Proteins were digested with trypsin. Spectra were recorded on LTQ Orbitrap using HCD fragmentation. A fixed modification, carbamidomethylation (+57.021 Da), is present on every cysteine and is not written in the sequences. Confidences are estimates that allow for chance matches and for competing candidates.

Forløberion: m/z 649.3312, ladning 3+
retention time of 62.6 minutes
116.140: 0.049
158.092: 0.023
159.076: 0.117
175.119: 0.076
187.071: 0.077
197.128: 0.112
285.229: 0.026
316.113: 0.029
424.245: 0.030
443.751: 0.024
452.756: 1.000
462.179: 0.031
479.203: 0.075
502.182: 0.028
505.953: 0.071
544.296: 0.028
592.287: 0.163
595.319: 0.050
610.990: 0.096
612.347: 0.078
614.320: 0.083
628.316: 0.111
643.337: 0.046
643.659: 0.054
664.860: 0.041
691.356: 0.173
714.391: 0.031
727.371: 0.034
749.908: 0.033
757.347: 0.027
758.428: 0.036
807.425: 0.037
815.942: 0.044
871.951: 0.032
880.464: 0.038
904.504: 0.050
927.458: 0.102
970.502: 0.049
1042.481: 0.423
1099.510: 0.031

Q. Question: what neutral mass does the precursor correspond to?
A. Computed: 1944.972 Da. Method: (m/z − 1.00728) × 3.

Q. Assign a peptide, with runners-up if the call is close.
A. DAEDAVRGLDGK(me2)VICGSR, highly likely, 90%

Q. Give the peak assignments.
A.
y1-NH3 158.092
a2 159.076
y1 175.119
b2 187.071
b3 316.113
y7++ 424.245
y8-H2O++ 443.751
y8++ 452.756
y4-NH3 462.179
y4 479.203
b5 502.182
y15+++ 544.296
y5 592.287
y11++ 595.319
y17+++ 610.990
b12++ 628.316
precursor-NH3+++ 643.659
y12-NH3++ 664.860
y6 691.356
y13-NH3++ 714.391
y14-NH3++ 749.908
b7 757.347
y14++ 758.428
y15-NH3++ 807.425
y15++ 815.942
y16-NH3++ 871.951
y16++ 880.464
y8 904.504
b9 927.458
b10 1042.481
b11 1099.510